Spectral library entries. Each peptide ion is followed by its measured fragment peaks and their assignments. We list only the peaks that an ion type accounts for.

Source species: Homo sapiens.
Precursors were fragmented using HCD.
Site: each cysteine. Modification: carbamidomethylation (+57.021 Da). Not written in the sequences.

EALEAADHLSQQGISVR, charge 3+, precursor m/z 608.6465
110.0718 183 imm H, 158.0924 54 y1-17, 173.0923 296 a2, 175.1192 313 y1, 183.0767 226 b2-18, 201.0873 309 b2, 215.1394 137 LE-28 internal, 223.1553 71 HL-28 internal, 225.0987 56 DH-28 internal, 243.1339 385 LE internal
251.1504 147 HL internal, 253.0934 177 DH internal, 274.1881 62 y2, 296.1608 234 b3-18, 314.1716 148 b3, 324.1304 186 ADH internal, 361.2195 456 y3, 366.1783 93 DHL internal, 395.1679 163 AADH internal, 425.2034 85 b4-18
437.2145 80 ADHL internal, 474.3046 172 y4, 496.2367 56 b5-18, 531.3257 798 y5, 562.8143 114 y10^2, 641.3708 69 y6-18, 642.3581 149 y6-17, 655.8437 55 y12^2, 659.3841 384 y6, 682.3598 51 y13-18^2
682.8519 58 y13-17^2, 691.3646 172 y13^2, 723.3489 57 b14-18^2, 746.8795 79 y14-18^2, 755.8806 53 y14^2, 756.3832 61 y14^2+i, 770.4190 97 y7-17, 787.4442 203 y7, 819.3586 64 b8-18, 856.4642 57 y8-18
857.4522 167 y8-17, 874.4748 1000 y8, 932.4464 53 b9-18, 970.5368 57 y9-17, 987.5593 495 y9, 1019.4785 51 b10-18, 1124.6190 56 y10, 1125.6223 59 y10+i
Confidence: 99%